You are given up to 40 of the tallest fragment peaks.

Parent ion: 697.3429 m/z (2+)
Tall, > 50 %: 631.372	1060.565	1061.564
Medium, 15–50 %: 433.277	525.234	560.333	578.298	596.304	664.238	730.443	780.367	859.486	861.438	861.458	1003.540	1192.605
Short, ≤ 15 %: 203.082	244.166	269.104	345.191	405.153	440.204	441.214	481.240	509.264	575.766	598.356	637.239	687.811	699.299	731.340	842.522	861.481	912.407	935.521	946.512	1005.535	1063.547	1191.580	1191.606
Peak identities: 560.33 (y5+), 631.37 (y6+ +A), 730.44 (y7+ +V), 859.49 (y8+ +E), 946.51 (y9+ +S), 1003.54 (y10+ +G), 1060.57 (y11+ +G), 1191.61 (y12+ +M), 596.30 (y12++), 203.08 (b2+ +AM), 664.24 (b7+), 1061.56 (y11+ 13C)
Top hit: AMMGGSEVAQTLAK - high
PTMs: none
Formula: C57H100N16O20S2
Calculated monoisotopic mass: 1392.6741 Da
Precursor mass error: -2.1 ppm
Matched intensity: 55%
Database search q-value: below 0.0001
Source protein: Aminopeptidase B (RNPEP, Q9H4A4)
Measured neutral mass: 1392.671 Da

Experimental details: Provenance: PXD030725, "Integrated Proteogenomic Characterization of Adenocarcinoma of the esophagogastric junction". Sample organism: Homo sapiens. The sample: material: esophagogastric junction tissue. Protein cleavage by trypsin. Analysis was carried out on autoflex.